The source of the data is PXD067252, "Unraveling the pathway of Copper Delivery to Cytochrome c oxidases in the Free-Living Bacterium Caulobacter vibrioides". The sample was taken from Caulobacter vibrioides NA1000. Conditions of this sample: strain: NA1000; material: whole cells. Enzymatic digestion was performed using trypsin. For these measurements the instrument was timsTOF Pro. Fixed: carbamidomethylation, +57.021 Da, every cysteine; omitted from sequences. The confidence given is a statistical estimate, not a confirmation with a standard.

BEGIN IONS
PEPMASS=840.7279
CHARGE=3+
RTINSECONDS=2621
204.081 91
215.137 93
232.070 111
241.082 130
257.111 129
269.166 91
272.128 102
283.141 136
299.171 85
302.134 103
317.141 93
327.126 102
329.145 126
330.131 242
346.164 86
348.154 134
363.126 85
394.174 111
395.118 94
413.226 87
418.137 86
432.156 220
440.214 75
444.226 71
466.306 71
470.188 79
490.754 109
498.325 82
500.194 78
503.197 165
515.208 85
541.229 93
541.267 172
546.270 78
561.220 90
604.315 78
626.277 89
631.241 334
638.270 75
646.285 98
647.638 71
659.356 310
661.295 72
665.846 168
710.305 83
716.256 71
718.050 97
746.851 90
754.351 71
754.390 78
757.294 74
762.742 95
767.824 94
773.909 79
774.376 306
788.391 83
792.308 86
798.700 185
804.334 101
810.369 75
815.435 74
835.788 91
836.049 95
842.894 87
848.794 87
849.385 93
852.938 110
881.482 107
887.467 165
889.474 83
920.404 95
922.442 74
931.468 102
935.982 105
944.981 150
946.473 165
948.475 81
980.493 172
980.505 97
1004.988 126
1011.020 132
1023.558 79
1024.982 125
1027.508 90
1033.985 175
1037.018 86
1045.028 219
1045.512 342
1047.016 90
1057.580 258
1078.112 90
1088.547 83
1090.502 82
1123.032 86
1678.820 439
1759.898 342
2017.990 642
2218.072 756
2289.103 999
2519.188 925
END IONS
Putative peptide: ACAEAEEGGTTICLAVLDIDHFK
Assignment confidence: 0.99
Not ruled out: none close
Chemical formula: C107H170N28O38S2
Theoretical neutral mass: 2519.1672 Da
Precursor mass error: -2.1 ppm
Intensity explained: 35%
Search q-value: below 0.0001
Protein: diguanylate cyclase (dgcB, A0A0H3CAN8)
Location: 201-223
Organism: Caulobacter vibrioides
Peak assignments:
- 204.08: a2
- 330.13: int EAE
- 432.16: b4
- 444.23: y7^2
- 503.20: b5
- 546.27: y4
- 659.36: y5
- 665.85: y11^2
- 774.38: y6
- 887.47: y7
- 935.98: y17-H2O^2
- 944.98: y17^2
- 1045.03: y19^2
- 1057.58: y9
- 1759.90: y16
- 2017.99: y18
- 2218.07: y20
- 2289.10: y21